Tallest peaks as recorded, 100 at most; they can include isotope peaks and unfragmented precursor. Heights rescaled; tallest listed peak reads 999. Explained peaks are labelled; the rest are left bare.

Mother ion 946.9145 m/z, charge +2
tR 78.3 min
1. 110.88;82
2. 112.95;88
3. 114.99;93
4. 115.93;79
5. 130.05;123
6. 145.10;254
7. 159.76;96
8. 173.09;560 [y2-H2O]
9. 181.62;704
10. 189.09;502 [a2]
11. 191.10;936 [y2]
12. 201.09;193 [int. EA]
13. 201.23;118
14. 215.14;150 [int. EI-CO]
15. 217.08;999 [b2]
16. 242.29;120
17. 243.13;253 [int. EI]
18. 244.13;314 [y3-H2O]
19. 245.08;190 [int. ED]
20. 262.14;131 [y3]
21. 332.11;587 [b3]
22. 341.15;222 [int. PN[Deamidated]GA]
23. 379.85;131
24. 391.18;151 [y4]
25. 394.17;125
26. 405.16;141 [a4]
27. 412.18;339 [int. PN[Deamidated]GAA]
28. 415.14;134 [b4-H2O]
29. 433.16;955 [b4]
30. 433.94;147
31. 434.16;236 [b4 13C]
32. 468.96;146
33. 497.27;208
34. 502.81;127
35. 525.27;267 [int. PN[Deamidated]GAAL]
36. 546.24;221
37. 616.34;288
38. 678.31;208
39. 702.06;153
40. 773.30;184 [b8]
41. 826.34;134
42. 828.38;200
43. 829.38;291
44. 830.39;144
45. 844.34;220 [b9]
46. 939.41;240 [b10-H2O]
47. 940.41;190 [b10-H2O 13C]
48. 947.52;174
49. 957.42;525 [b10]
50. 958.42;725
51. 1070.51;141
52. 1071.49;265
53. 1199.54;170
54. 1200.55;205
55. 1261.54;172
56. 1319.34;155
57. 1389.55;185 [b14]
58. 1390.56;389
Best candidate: SEDTPN[Deamidated]GAALSTDEIEATA
Posterior probability: 0.95
Modifications: deamidation on N6
Formula: C76H121N19O37
Calculated mass: 1891.8171 Da
Precursor mass error: -1.4 ppm
Explained intensity: 57%
Bonds covered: 10 of 18
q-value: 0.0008
Neutral mass: 1891.814 Da
Order not shown by the fragments: S1-E2, P5-A8, S11-E14, T18-A19

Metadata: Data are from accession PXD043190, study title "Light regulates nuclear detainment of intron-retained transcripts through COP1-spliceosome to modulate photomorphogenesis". Biological source: Arabidopsis thaliana. Sample details: genotype: DCS1 overexpression (YFP tag); treatment: immunoprecipitation bait DCS1 (YFP tag). Proteins were digested with trypsin. Peptides were fragmented with HCD and the spectra were recorded on Orbitrap Fusion.